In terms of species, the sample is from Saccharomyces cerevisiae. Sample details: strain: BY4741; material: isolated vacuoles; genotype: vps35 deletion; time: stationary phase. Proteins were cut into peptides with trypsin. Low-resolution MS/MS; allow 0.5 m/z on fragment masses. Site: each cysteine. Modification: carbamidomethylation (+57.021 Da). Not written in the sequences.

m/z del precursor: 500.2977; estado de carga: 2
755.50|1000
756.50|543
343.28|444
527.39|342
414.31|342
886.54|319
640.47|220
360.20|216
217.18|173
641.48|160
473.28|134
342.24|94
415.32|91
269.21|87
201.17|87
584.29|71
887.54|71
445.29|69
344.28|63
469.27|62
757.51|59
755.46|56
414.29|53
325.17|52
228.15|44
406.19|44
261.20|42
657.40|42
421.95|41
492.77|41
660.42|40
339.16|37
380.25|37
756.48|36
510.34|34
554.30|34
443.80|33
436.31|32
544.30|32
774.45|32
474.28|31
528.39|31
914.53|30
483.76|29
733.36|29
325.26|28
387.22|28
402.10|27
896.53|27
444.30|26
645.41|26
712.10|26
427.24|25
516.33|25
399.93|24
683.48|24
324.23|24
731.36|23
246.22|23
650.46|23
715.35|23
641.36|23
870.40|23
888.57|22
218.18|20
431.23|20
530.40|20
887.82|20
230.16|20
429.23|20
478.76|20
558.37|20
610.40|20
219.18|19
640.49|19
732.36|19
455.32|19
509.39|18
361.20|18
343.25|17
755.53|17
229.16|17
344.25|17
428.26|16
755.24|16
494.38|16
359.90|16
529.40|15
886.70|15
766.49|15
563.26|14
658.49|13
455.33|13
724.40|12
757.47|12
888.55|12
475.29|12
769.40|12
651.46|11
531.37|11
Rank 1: LMDLLAPVK
Reliability: confident, 99%
Modifications: none
Calculated mass: 998.5834 Da
Explained intensity: 55%
Assigned peaks: 755.50 y(7), 343.28 y(3), 527.39 y(5), 414.31 y(4), 886.54 y(8), 640.47 y(6), 360.20 b(3), 217.18 a(2), 473.28 b(4), 342.24 b(3)-H2O, 415.32 y(4) M+1, 445.29 a(4), 657.40 b(6), 510.34 y(5)-NH3, 474.28 b(4) M+1, 528.39 y(5) M+1, 325.26 y(3)-H2O, 246.22 y(2), 361.20 b(3) M+1, 658.49 b(6) M+1